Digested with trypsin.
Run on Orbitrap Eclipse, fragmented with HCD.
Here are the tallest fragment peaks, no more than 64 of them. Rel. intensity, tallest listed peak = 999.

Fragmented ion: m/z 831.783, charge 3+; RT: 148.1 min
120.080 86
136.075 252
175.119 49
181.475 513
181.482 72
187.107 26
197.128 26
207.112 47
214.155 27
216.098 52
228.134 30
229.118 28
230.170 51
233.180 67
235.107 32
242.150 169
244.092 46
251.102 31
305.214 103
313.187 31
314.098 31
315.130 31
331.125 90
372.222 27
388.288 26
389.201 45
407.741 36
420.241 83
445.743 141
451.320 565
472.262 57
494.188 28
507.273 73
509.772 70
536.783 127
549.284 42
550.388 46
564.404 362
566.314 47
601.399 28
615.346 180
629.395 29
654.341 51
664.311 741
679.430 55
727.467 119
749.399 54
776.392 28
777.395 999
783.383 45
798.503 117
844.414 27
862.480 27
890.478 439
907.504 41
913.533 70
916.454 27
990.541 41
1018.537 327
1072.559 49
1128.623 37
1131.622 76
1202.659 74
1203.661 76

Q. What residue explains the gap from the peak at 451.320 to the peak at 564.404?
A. The gap amounts to 113.084; the matching residue is leucine or isoleucine (L/I) at residue mass 113.084.

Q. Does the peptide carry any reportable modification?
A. The answer is yes: a TMTpro tag on the N-terminus and a TMTpro tag on K16.

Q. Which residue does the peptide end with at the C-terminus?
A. Lysine, K.

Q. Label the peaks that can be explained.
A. 136.075 Y immonium; 207.112 internal AY-CO; 214.155 internal LQ-CO; 216.098 internal SQ; 229.118 internal DI; 235.107 internal AY; 242.150 internal LQ; 244.092 internal QD; 251.102 internal YS; 305.214 whole tag; 313.187 internal QLA; 315.130 internal QDA; 331.125 internal SQD; 420.241 b1; 451.320 y1; 494.188 internal YSQD; 549.284 b2; 564.404 y2; 664.311 b3; 727.467 y3; 749.399 a4; 777.395 b4; 798.503 y4; 862.480 a5; 890.478 b5; 913.533 y5; 990.541 a6; 1018.537 b6; 1128.623 y7; 1131.622 b7; 1202.659 b8; 1203.661 b8+i

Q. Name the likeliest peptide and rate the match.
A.
  [+304.2071]-DEDILQLAYSQDAYLK[+304.2071]	99%

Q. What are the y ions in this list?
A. y1, y2, y3, y4, y5 and y7.